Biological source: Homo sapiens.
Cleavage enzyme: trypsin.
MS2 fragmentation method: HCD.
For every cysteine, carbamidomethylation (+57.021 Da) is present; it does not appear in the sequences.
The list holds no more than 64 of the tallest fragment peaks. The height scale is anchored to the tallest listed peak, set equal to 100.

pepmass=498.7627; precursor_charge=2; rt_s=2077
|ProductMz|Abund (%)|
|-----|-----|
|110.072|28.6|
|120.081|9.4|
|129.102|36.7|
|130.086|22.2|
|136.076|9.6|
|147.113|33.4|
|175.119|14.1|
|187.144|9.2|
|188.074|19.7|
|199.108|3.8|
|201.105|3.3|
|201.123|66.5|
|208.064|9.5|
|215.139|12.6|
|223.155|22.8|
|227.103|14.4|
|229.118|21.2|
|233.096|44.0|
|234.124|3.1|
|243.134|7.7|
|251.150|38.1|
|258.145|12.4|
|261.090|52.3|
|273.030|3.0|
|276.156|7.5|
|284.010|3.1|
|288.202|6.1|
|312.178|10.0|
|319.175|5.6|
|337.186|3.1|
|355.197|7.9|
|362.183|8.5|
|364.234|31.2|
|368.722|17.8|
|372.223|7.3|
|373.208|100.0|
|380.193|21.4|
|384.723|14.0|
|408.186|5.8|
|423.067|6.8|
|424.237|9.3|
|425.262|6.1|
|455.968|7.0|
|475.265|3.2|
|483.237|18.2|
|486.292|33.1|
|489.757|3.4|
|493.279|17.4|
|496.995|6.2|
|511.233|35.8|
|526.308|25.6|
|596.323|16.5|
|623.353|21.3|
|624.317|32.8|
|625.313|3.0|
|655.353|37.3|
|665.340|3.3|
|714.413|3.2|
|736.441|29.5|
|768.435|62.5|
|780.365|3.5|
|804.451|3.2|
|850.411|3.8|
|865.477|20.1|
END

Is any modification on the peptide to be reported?
Yes. To be listed: deamidation on Q7.

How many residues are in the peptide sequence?
It has 8 residues.

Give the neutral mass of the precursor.
995.511 Da, the result of (m/z minus 1.00728) times 2.

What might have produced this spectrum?
  MELHIPQ[Deamidated]K (near certain, 99%)

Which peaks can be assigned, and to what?
110.07 [imm(H)] | 129.10 [y(1)-H2O] | 130.09 [y(1)-NH3] | 147.11 [y(1)] | 199.11 [internal PQ[Deamidated]-CO] | 215.14 [internal EL-CO] | 223.16 [internal LH-CO] | 227.10 [internal PQ[Deamidated]] | 233.10 [a(2)] | 243.13 [internal EL] | 251.15 [internal LH] | 258.15 [y(2)-H2O] | 261.09 [b(2)] | 276.16 [y(2)] | 312.18 [y(5) 2+] | 355.20 [y(3)-H2O] | 362.18 [internal ELH-H2O] | 364.23 [internal LHI] | 368.72 [y(6) 2+] | 373.21 [y(3)] | 380.19 [internal ELH] | 424.24 [y(7)-H2O 2+] | 483.24 [a(4)] | 486.29 [y(4)] | 489.76 [p-H2O 2+] | 493.28 [internal ELHI] | 511.23 [b(4)] | 596.32 [a(5)] | 623.35 [y(5)] | 624.32 [b(5)] | 736.44 [y(6)] | 850.41 [b(7)] | 865.48 [y(7)]

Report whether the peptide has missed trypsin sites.
No, none.

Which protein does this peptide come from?
Serine/threonine-protein kinase 35 (STK35, Q8TDR2), residues 486 to 493.